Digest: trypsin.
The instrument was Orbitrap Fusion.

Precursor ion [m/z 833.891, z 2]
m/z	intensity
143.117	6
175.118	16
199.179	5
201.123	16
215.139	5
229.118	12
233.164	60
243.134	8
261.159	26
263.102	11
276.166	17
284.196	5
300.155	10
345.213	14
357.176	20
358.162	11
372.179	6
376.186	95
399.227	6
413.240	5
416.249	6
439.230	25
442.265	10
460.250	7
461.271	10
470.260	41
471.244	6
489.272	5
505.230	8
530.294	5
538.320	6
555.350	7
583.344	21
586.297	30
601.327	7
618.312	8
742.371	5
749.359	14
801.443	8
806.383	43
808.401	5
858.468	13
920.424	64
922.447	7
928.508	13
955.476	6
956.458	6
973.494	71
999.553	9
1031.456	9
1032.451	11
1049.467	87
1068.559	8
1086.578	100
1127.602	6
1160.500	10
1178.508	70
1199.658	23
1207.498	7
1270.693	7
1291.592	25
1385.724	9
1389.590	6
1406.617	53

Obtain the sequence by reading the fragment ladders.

Precursor record: m/z 833.891 | charge 2+ | neutral mass 1665.767 Da.

y series from the C-terminal end, starting value H2O + H+ (19.018):
y1 175.118: +156.100 = R
y2 276.166: +101.048 = T
y3 439.230: +163.064 = Y
y4 586.297: +147.067 = F
y5 749.359: +163.062 = Y
y6 806.383: +57.024 = G
y7 920.424: +114.041 = N
y8 1049.467: +129.043 = E
y9 1178.508: +129.041 = E
y10 1291.592: +113.084 = L/I
y11 1406.617: +115.025 = D
From the last y ion up to MH+: 260.16 = a gap that may be F + L/I (this step gives no order)

b ladder, starting at 1.007 for a proton, read from the N-terminus:
b2 261.159: +260.152 = a gap that may be F + L/I (this step gives no order)
b3 376.186: +115.027 = D
b4 489.272: +113.086 = L/I
b5 618.312: +129.040 = E

Result: {260.152}DLEENGYFYTR, incomplete where a mass is shown. L = Leu or Ile.

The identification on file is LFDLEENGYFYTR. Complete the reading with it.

260.152 = LF (calculated 260.152)
Calculated mass 1665.767 Da; observed 1665.767 Da.

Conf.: 0.99
Peak labels: 175.118 [y1]; 201.123 [DL-CO internal]; 215.139 [LE-CO internal]; 229.118 [DL internal]; 233.164 [a2]; 243.134 [LE internal]; 261.159 [b2]; 263.102 [FD internal]; 276.166 [y2]; 358.162 [DLE internal]; 372.179 [LEE internal]; 376.186 [b3]; 439.230 [y3]; 461.271 [a4]; 489.272 [b4]; 505.230 [FDLE internal]; 586.297 [y4]; 618.312 [b5]; 749.359 [y5]; 806.383 [y6]; 920.424 [y7]; 1031.456 [y8-H2O]; 1032.451 [y8-H2O iso1]; 1049.467 [y8]; 1160.500 [y9-H2O]; 1178.508 [y9]; 1291.592 [y10]; 1389.590 [y11-NH3]; 1406.617 [y11]